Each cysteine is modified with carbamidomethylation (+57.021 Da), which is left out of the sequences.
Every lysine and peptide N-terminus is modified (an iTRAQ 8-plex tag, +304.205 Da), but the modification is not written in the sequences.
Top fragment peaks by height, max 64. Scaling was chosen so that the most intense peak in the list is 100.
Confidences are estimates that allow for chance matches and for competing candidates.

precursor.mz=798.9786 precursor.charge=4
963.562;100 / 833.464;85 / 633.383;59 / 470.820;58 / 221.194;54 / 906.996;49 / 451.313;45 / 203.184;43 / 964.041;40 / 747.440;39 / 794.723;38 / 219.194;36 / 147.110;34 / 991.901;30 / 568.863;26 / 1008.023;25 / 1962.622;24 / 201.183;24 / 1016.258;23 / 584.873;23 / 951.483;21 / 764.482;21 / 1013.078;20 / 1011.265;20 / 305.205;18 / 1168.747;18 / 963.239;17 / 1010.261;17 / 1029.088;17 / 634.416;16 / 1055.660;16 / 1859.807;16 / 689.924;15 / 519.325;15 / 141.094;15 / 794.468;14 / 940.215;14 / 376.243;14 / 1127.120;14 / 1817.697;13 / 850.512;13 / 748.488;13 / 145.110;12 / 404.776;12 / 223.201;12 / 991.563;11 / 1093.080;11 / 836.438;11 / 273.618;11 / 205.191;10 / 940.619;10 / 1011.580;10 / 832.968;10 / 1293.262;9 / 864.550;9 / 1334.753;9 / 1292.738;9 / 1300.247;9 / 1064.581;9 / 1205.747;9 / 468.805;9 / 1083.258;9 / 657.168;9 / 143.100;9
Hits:
#1 AKQTVEIDGDFLVLDGKK 99%
Calculated monoisotopic mass: 3191.8840 Da
Neutral mass: 3191.885 Da
Residues whose order the peaks leave open: G9-D10, G16-K17
Peak labels: 376.243: b1+ | 404.776: b2++ | 451.313: y1+ | 468.805: b3++ | 470.820: y3++ | 519.325: b4++ | 568.863: b5++ | 584.873: y5++ | 633.383: b6++ | 634.416: y6++ | 689.924: b7++ | 747.440: b8++ | 764.482: y8++ | 794.468: p-H2O++++ | 794.723: p-NH3++++ | 833.464: b10++ | 850.512: y10++ | 906.996: b11++ | 940.619: y3+ | 1013.078: b13++ | 1029.088: y13++ | 1055.660: y4+ | 1127.120: b15++ | 1168.747: y5+

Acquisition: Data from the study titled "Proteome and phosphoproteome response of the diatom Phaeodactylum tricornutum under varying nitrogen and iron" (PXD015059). The sample derives from Phaeodactylum tricornutum. The diatom Phaeodactylum tricornutum was grown under varying iron levels over a diel cycle, or under short-term nitrogen changes with different nitrogen sources. The proteome and phosphoproteome were profiled with iTRAQ labelling to find phosphorylation changes tied to nutrient status. Sample conditions: material: cells; fraction: fraction 1. Instrument used: LTQ Orbitrap Velos.